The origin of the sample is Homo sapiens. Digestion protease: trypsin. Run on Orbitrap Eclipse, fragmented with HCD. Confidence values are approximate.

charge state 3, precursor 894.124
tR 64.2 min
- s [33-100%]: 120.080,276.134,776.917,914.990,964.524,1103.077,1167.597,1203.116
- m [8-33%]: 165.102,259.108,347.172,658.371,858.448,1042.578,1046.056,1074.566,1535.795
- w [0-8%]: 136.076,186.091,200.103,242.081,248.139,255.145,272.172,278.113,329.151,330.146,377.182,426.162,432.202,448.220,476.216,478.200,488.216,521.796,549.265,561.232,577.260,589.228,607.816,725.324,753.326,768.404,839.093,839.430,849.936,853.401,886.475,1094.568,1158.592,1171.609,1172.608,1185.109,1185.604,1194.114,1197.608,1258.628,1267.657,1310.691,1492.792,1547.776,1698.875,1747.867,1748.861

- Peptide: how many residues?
  23 residues long.

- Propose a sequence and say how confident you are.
  FQAEGGYVLYPQIGDRLDLLC[+57.0215]PR
Confidence in the match: very strong

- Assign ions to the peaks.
  imm. F at 120.08, imm. Y at 136.08, int. QA at 200.10, a2 at 248.14, y2-NH3 at 255.15, b2-NH3 at 259.11, y2 at 272.17, b2 at 276.13, int. GGY at 278.11, b3-NH3 at 330.15, b3 at 347.17, int. GGYV at 377.18, y3 at 432.20, a4 at 448.22, b4 at 476.22, y8 2+ at 521.80, y10 2+ at 607.82, y5 at 658.37, a7 at 725.32, b7 at 753.33, y13-NH3 2+ at 768.40, y13 2+ at 776.92, y14-NH3 2+ at 849.94, y14 2+ at 858.45, y7 at 886.48, y15 2+ at 914.99, y16 2+ at 964.52, y8 at 1042.58, y17 2+ at 1046.06, y18 2+ at 1074.57, y19-NH3 2+ at 1094.57, y19 2+ at 1103.08, y20-H2O 2+ at 1158.59, y20 2+ at 1167.60, y21-H2O 2+ at 1194.11, y10-NH3 at 1197.61, y21 2+ at 1203.12, y22-NH3 2+ at 1258.63, y11-NH3 at 1310.69, y13-NH3 at 1535.80, y14-NH3 at 1698.88

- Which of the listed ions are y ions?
  y2, y3, y5, y7, y8, y10, y13, y14, y15, y16, y17, y18, y19, y20 and y21.

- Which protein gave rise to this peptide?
  Ephrin-B3 (EFNB3, Q15768), residues 42 to 64.